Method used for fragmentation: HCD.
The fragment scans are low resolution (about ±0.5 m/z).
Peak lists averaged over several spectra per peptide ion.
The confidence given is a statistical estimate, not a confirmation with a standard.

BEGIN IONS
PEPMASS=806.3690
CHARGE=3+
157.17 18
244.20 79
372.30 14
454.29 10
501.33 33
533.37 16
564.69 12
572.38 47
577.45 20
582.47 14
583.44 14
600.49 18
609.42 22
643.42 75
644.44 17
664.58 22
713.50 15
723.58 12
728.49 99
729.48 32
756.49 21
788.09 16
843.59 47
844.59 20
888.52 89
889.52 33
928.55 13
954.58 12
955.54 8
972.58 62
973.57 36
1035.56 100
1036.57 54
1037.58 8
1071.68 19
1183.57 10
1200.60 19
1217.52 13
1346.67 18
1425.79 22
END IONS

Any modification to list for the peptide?
Modified: yes (oxidation on M2).

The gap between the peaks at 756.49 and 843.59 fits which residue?
The distance between the peaks is 87.10, which fits the residue mass of serine (S), 87.03.

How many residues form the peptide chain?
Residue count: 23.

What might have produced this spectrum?
- YM(ox)ETAEHNPGAEVESIAAGAEPK [0.99]

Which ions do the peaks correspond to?
244.20 y2
501.33 y5
572.38 y6
600.49 b11-H2O++
609.42 b11++
643.42 y7
644.44 y7 13C
713.50 y15++
723.58 b13++
756.49 y8
788.09 b14++
843.59 y9
844.59 y9 13C
954.58 y10-H2O
972.58 y10
973.57 y10 13C
1071.68 y11
1200.60 y12
1217.52 b11
1346.67 b12
1425.79 y15

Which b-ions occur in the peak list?
b11, b12, b13 and b14.

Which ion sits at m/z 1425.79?
The signal at m/z 1425.79 is annotated y15: the last 15 residues (PGAEVESIAAGAEPK), charge 1+.

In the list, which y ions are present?
y2, y5, y6, y7, y8, y9, y10, y11, y12 and y15.